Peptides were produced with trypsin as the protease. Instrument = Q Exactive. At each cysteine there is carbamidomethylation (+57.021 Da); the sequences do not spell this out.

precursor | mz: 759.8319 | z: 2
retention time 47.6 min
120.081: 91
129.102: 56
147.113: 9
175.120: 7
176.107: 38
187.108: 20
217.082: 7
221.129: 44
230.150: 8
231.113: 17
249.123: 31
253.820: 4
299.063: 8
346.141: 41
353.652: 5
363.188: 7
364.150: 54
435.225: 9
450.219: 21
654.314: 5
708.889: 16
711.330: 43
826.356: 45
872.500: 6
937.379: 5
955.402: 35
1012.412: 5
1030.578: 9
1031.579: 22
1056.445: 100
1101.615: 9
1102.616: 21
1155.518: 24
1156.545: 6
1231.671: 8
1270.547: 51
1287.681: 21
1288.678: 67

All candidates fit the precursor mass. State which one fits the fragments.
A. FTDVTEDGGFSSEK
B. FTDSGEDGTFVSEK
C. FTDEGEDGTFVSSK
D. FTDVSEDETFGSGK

Answer: A

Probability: 0.99
Identified fragments:
* 147.113 = y_1
* 363.188 = y_3
* 450.219 = y_4
* 654.314 = y_6
* 711.330 = y_7
* 826.356 = y_8
* 955.402 = y_9
* 1056.445 = y_10
* 1155.518 = y_11
* 1270.547 = y_12
* 249.123 = b_2
* 364.150 = b_3
* 129.102 = y_1-H2O
* 937.379 = y_9-H2O
* 231.113 = b_2-H2O
* 346.141 = b_3-H2O
* 221.129 = a_2
* 217.082 = internal-TD
* 120.081 = imm(F)